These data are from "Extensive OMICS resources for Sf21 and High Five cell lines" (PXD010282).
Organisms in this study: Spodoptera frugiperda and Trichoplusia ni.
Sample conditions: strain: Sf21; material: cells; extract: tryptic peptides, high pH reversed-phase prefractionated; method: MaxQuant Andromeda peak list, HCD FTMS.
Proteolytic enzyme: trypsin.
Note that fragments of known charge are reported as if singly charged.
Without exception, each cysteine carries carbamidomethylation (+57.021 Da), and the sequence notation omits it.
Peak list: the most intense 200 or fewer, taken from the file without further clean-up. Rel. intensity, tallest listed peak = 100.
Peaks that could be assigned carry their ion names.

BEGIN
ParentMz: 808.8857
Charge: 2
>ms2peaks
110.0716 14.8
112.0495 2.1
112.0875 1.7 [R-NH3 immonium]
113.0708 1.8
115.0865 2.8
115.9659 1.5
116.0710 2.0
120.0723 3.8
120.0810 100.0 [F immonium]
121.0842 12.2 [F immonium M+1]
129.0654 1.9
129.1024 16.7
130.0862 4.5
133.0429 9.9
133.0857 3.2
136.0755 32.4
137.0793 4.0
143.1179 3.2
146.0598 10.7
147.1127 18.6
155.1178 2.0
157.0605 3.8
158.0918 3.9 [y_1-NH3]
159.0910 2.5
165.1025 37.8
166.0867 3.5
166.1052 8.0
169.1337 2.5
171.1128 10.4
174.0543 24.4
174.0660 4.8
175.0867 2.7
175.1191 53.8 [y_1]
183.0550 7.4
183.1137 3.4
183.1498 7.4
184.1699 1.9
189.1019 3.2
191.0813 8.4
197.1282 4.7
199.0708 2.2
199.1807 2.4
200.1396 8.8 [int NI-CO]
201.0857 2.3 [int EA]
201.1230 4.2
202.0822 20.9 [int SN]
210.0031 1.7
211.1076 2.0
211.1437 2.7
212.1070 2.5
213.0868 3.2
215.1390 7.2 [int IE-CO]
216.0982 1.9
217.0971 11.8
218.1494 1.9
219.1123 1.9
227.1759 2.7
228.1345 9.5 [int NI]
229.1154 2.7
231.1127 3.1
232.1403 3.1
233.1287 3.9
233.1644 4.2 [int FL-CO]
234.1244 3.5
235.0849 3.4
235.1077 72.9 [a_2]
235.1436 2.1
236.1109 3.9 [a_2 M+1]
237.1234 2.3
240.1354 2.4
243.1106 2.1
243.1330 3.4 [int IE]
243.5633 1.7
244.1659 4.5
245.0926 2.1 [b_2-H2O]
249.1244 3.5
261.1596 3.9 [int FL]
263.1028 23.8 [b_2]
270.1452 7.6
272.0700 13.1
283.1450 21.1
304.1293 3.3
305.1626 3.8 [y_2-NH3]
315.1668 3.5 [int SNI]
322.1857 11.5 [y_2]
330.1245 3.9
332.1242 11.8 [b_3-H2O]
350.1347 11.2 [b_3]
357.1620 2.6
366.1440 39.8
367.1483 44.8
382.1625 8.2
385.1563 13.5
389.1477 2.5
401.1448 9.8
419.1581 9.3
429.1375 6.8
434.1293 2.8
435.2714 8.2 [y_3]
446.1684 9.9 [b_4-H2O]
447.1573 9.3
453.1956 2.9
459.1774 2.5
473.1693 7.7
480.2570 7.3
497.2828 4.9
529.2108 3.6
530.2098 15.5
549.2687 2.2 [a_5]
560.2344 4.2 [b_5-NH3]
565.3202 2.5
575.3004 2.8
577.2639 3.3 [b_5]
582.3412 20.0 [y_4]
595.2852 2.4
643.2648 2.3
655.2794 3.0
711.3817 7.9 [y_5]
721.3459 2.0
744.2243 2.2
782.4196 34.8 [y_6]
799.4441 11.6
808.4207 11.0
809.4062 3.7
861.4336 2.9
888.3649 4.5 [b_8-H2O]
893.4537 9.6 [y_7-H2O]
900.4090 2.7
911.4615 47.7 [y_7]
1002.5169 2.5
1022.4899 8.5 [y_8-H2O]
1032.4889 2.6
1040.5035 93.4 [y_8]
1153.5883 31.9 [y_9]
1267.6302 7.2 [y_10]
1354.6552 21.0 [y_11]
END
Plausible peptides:
* N[Deamidated]FSNIEEAEFLFR, 98%
Modified residues: deamidation on N1
Monoisotopic mass: 1615.7518 Da
Precursor error: +3.1 ppm
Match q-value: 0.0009
Precursor neutral mass: 1615.757 Da